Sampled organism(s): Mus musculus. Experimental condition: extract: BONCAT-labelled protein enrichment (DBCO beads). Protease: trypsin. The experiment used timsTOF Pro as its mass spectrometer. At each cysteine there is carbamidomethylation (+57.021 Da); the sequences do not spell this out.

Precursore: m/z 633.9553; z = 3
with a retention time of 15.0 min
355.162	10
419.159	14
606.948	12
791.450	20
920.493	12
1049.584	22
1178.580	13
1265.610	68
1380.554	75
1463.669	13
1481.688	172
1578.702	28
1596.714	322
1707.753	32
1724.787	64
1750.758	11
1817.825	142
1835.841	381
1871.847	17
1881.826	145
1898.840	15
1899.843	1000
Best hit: (+27.99)-M(+15.99)KDTDSEEEIREAFR
Estimated confidence: 0.90
Elemental formula: C77H122N22O32S; Calculated monoisotopic mass: 1898.8316 Da; Share of listed intensity explained: 65%; Bond coverage: 6 of 14; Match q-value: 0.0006
Explained peaks:
  791.450 y6
  920.493 y7
  1178.580 y9
  1265.610 y10
  1481.688 y12
  1596.714 y13
  419.159 b3
  1463.669 y12-H2O
  1578.702 y13-H2O
  355.162 b3-CH4SO
  1899.843 precursor